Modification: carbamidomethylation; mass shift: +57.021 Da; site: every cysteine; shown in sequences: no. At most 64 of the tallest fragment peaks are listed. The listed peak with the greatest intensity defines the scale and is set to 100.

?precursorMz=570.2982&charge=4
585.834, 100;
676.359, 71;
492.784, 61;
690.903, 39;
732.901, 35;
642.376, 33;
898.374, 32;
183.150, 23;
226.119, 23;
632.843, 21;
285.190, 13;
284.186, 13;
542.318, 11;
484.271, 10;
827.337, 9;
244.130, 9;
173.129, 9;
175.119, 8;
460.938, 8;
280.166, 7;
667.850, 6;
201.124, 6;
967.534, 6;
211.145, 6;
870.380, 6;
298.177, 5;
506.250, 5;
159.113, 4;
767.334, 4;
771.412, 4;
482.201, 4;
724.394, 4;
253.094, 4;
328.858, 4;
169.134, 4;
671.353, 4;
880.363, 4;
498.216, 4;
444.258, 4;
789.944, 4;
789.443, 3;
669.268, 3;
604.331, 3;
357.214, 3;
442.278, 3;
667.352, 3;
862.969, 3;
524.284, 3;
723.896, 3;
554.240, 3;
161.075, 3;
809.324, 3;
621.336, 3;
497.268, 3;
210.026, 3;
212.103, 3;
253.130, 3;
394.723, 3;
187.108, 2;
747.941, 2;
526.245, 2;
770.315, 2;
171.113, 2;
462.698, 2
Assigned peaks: {"585.834": "y11^2", "492.784": "y9^2", "690.903": "y13^2", "642.376": "y12^2", "898.374": "b9", "183.150": "internal PI-28", "226.119": "internal GAP", "542.318": "y10^2", "484.271": "y9-17^2", "827.337": "b8", "173.129": "internal IS-28", "175.119": "y1", "460.938": "y13^3", "280.166": "internal PIS-18", "201.124": "internal IS", "967.534": "y9-17", "211.145": "internal PI", "870.380": "a9", "298.177": "internal PIS", "159.113": "internal SV-28", "771.412": "y7-17", "253.094": "internal HD", "328.858": "y9^3", "880.363": "b9-18", "498.216": "b10^2", "444.258": "y8^2", "669.268": "b6", "862.969": "y17^2", "554.240": "b5", "161.075": "a2", "809.324": "b8-18", "621.336": "y18^3", "394.723": "y7^2", "187.108": "internal SV", "526.245": "a5", "770.315": "b7", "171.113": "internal LG"}
Peptide matches:
- GMEVHDTGAPISVPVGRETLGR, 99%
Precursor error: +4.4 ppm | From protein: ATP synthase subunit beta (atpD, A0A0S4KNY5) | Organism: Candidatus Nitrospira

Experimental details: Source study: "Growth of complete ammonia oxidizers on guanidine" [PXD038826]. The sample was sourced from Candidatus Nitrospira inopinata. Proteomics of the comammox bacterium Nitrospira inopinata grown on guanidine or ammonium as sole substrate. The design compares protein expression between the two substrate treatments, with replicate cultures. Proteins were cut into peptides with trypsin. Tandem mass spectra were obtained on Q Exactive HF by means of HCD fragmentation.